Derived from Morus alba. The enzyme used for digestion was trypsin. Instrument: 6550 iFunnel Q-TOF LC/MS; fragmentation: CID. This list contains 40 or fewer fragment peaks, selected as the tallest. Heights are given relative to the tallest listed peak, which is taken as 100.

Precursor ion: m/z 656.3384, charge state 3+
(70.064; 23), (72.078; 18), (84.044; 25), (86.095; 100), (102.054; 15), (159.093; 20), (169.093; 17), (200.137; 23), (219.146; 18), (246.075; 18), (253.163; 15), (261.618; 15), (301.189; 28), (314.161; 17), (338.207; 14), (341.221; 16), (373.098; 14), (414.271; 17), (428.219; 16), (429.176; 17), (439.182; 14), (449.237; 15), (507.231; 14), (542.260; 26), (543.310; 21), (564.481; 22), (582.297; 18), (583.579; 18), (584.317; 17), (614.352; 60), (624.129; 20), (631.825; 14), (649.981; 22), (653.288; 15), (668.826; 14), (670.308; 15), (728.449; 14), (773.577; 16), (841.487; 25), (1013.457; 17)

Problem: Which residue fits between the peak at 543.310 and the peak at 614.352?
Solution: The observed gap, 71.042, agrees with the residue mass of alanine (A), 71.037.

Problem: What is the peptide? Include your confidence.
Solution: DAQNLQVDELNLAEIGPK
Match confidence: 0.99

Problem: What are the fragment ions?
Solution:
  70.064 imm P
  72.078 imm V
  84.044 imm E-H2O
  86.095 imm L/I
  301.189 y3
  341.221 internal LQV
  414.271 y4
  429.176 b4
  542.260 b5
  543.310 y5
  614.352 y6
  653.288 b6-NH3
  670.308 b6
  841.487 y8
  1013.457 b9

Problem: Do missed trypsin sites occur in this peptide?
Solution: No, none.